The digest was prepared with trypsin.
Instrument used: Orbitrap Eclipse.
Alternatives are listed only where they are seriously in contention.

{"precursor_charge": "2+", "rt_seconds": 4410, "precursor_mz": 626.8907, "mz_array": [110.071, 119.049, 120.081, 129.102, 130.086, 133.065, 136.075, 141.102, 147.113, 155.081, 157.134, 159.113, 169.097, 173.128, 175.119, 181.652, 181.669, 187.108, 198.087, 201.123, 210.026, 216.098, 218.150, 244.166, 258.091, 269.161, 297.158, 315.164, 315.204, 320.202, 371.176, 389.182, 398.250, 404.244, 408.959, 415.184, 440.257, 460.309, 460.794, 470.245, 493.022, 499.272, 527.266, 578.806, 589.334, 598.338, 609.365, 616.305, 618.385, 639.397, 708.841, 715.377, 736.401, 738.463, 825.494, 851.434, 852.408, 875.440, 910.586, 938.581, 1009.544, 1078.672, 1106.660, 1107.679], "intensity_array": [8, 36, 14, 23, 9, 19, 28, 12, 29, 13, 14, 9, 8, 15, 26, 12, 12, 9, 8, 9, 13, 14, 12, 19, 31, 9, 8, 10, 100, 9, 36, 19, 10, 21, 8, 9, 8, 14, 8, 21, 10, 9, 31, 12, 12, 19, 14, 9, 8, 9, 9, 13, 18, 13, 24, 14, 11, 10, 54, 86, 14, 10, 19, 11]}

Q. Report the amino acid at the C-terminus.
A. K (lysine).

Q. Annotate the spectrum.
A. 129.102 is y1-H2O, 130.086 is y1-NH3, 147.113 is y1, 201.123 is y2-NH3, 218.150 is y2, 297.158 is int. QVS-H2O, 315.164 is int. QVS, 315.204 is y3, 320.202 is b5 2+, 398.250 is b3, 404.244 is b7-H2O 2+, 460.794 is b8-H2O 2+, 618.385 is precursor-NH3 2+, 639.397 is b5, 738.463 is b6, 825.494 is b7, 910.586 is a8, 938.581 is b8, 1078.672 is y10-H2O, 1106.660 is b10

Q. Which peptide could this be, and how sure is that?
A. RLQLQVSLPAK
Conf.: 99%

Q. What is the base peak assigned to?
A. Ion: y3. m/z: 315.204. Corresponds to the last 3 residues (PAK), charge 1+.

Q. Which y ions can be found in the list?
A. y1, y2 and y3.

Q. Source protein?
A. Chaperone protein ClpB (clpB, P9WPD1), residues 780 to 790.